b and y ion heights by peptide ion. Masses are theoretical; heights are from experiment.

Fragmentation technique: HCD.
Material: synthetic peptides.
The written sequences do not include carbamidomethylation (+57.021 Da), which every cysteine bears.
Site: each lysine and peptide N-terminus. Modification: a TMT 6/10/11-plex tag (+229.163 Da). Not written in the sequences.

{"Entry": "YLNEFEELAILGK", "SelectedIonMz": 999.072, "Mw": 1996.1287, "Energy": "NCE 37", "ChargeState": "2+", "ions": [[376.2757, 39, "y1"], [393.2336, 99, "b1"], [433.2972, 100, "y2"], [506.3176, 48, "b2"], [546.3813, 86, "y3"], [620.3605, 38, "b3"], [659.4653, 41, "y4"], [730.5024, 41, "y5"], [749.4031, 59, "b4"], [843.5865, 22, "y6"], [896.4716, 26, "b5"], [972.6291, 15, "y7"], [1025.5142, 32, "b6"], [1101.6716, 11, "y8"], [1154.5568, 51, "b7"], [1248.7401, 11, "y9"], [1267.6407, 31, "b8"], [1338.6779, 39, "b9"], [1377.7827, 4, "y10"], [1451.7620, 14, "b10"], [1491.8257, 6, "y11"], [1564.8461, 4, "b11"], [1604.9097, 4, "y12"]]}

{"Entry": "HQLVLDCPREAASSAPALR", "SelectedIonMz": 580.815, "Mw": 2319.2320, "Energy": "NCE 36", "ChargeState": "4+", "ions": [[175.1190, 43, "y1"], [228.6501, 19, "y4^2+"], [248.1475, 79, "b2^2+"], [288.2030, 5, "y2"], [304.6895, 50, "b3^2+"], [354.2237, 15, "b4^2+"], [359.2401, 9, "y3"], [367.2291, 54, "b1"], [410.7657, 3, "b5^2+"], [456.2929, 53, "y4"], [468.2792, 5, "b6^2+"], [495.2877, 68, "b2"], [608.3718, 40, "b3"], [613.3360, 24, "y12^2+"], [614.3621, 16, "y6"], [693.3513, 67, "y13^2+"], [701.3940, 16, "y7"], [707.4402, 17, "b4"], [750.8648, 51, "y14^2+"], [772.4312, 7, "y8"], [774.9113, 7, "b11^2+"], [807.4069, 100, "y15^2+"], [810.4299, 9, "b12^2+"], [843.4683, 6, "y9"], [853.9459, 7, "b13^2+"], [856.9410, 59, "y16^2+"], [897.4619, 11, "b14^2+"], [913.4831, 12, "y17^2+"], [932.9805, 7, "b15^2+"], [935.5512, 9, "b6"], [972.5109, 9, "y10"]]}

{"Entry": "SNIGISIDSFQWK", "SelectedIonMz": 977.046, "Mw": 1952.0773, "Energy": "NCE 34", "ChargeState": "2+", "ions": [[317.2022, 39, "b1"], [376.2757, 74, "y1"], [431.2452, 100, "b2"], [544.3292, 45, "b3"], [562.3550, 70, "y2"], [601.3507, 90, "b4"], [690.4136, 29, "y3"], [714.4348, 47, "b5"], [801.4668, 36, "b6"], [837.4821, 14, "y4"], [914.5508, 9, "b7"], [924.5141, 46, "y5"], [1029.5778, 44, "b8"], [1039.5410, 20, "y6"], [1116.6099, 14, "b9"], [1152.6251, 7, "y7"], [1239.6571, 24, "y8"], [1263.6782, 7, "b10"], [1352.7412, 4, "y9"], [1391.7368, 11, "b11"], [1409.7626, 14, "y10"], [1522.8467, 3, "y11"], [1577.8162, 2, "b12"], [1636.8896, 2, "y12"]]}

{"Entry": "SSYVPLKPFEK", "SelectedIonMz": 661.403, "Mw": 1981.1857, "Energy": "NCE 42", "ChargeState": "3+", "ions": [[317.2022, 23, "b1"], [376.2757, 34, "y1"], [404.2343, 44, "b2"], [505.3183, 22, "y2"], [553.8524, 6, "y5^2+"], [567.2976, 100, "b3"], [610.3943, 2, "y6^2+"], [617.3840, 17, "b7^2+"], [652.3867, 16, "y3"], [658.9208, 21, "y7^2+"], [666.3660, 76, "b4"], [708.4550, 4, "y8^2+"], [749.4395, 95, "y4"], [763.4188, 4, "b5"], [876.5028, 8, "b6"], [1106.6974, 3, "y5"], [1316.8342, 5, "y7"]]}

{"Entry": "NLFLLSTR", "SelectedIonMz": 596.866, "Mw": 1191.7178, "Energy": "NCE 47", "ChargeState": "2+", "ions": [[175.1190, 84, "y1"], [276.1666, 15, "y2"], [344.2131, 94, "b1"], [363.1987, 14, "y3"], [457.2972, 100, "b2"], [476.2827, 9, "y4"], [589.3668, 8, "y5"], [604.3656, 82, "b3"], [717.4497, 30, "b4"], [736.4352, 6, "y6"], [830.5338, 4, "b5"], [849.5193, 4, "y7"]]}

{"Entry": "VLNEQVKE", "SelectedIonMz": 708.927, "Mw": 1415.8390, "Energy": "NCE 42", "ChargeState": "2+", "ions": [[329.2386, 100, "b1"], [442.3227, 39, "b2"], [505.3183, 56, "y2"], [556.3656, 33, "b3"], [604.3867, 30, "y3"], [635.4002, 9, "b7^2+"], [685.4082, 37, "b4"], [732.4453, 20, "y4"], [813.4668, 57, "b5"], [861.4879, 16, "y5"], [912.5352, 20, "b6"], [975.5308, 19, "y6"], [1088.6149, 23, "y7"]]}

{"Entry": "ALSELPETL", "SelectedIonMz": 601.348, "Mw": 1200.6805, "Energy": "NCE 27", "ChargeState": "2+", "ions": [[132.1019, 3, "y1"], [233.1496, 24, "y2"], [301.2073, 1, "b1"], [414.2914, 2, "b2"], [459.2449, 35, "y4"], [572.3290, 1, "y5"], [630.3660, 23, "b4"], [743.4501, 100, "b5"], [969.5454, 22, "b7"], [1070.5931, 2, "b8"]]}

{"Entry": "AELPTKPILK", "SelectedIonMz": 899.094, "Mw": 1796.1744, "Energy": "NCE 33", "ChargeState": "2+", "ions": [[301.2073, 23, "b1"], [376.2757, 46, "y1"], [430.2499, 90, "b2"], [489.3598, 23, "y2"], [528.8809, 6, "y5^2+"], [543.3340, 100, "b3"], [549.8498, 19, "b6^2+"], [602.4438, 3, "y3"], [627.9311, 74, "y7^2+"], [640.3867, 5, "b4"], [654.9182, 21, "b8^2+"], [684.4731, 47, "y8^2+"], [699.4966, 95, "y4"], [711.4603, 28, "b9^2+"], [741.4344, 8, "b5"], [748.9944, 15, "y9^2+"], [1056.7545, 9, "y5"], [1098.6923, 44, "b6"], [1157.8022, 7, "y6"], [1254.8550, 79, "y7"], [1308.8291, 8, "b8"], [1367.9391, 13, "y8"], [1421.9132, 10, "b9"], [1496.9816, 7, "y9"]]}

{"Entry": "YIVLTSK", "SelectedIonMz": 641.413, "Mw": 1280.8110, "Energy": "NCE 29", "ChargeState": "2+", "ions": [[376.2757, 24, "y1"], [393.2336, 90, "b1"], [463.3078, 41, "y2"], [506.3176, 88, "b2"], [564.3555, 79, "y3"], [605.3860, 67, "b3"], [677.4395, 78, "y4"], [718.4701, 47, "b4"], [776.5079, 100, "y5"], [819.5178, 22, "b5"], [889.5920, 85, "y6"], [906.5498, 6, "b6"]]}

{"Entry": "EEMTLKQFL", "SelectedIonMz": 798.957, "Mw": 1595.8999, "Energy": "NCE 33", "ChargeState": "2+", "ions": [[132.1019, 2, "y1"], [359.2128, 34, "b1"], [407.2289, 3, "y3"], [488.2554, 35, "b2"], [595.8464, 69, "b6^2+"], [619.2959, 18, "b3"], [659.8757, 100, "b7^2+"], [720.3436, 20, "b4"], [733.4099, 89, "b8^2+"], [764.4868, 26, "y4"], [833.4276, 24, "b5"], [877.5709, 16, "y5"], [978.6185, 17, "y6"], [1109.6591, 20, "y7"], [1190.6855, 3, "b6"], [1238.7017, 18, "y8"]]}